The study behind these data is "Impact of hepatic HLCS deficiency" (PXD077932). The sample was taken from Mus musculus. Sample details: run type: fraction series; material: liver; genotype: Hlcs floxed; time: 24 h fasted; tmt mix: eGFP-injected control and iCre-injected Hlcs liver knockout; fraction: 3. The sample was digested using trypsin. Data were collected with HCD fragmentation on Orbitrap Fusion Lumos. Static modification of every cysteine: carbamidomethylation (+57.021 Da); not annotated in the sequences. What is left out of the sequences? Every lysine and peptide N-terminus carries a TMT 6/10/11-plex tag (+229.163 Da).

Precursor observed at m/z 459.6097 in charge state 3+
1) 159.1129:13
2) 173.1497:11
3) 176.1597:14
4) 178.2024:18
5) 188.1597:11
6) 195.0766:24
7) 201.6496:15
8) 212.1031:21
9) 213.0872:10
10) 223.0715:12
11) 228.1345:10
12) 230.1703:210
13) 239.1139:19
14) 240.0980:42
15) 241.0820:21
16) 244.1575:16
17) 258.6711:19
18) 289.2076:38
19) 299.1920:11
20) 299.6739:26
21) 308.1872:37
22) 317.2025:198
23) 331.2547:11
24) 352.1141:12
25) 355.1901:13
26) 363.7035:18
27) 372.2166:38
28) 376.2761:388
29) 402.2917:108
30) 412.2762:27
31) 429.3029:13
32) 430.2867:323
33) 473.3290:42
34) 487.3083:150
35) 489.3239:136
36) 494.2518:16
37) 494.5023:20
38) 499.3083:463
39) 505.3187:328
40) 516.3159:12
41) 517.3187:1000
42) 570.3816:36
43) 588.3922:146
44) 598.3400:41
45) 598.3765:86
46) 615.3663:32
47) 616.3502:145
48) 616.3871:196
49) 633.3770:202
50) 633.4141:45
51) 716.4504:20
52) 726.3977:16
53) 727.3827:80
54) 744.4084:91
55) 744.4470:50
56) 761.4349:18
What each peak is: 376.2761: y1 +K; 505.3187: y2 +E; 633.3770: y3 +Q; 761.4349: y4 +Q; 317.2025: b1 +S; 430.2867: b2 +I; 517.3187: b3 +S; 616.3871: b4 +V; 744.4470: b5 +Q; 487.3083: y2-H2O; 244.1575: y2-H2O^2+; 615.3663: y3-H2O; 616.3502: y3-NH3; 308.1872: y3-H2O^2+; 744.4084: y4-NH3; 372.2166: y4-H2O^2+; 412.2762: b2-H2O; 499.3083: b3-H2O; 598.3765: b4-H2O; 289.2076: a1; 402.2917: a2; 489.3239: a3; 588.3922: a4; 716.4504: a5; 228.1345: int(VQ); 230.1703: cleaved tag
First choice: SISVQQEK, confident
Modified residues: only the fixed ones
Monoisotopic mass: 1375.8077 Da
Bond coverage: 7 of 7
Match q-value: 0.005
Measured neutral mass: 1375.807 Da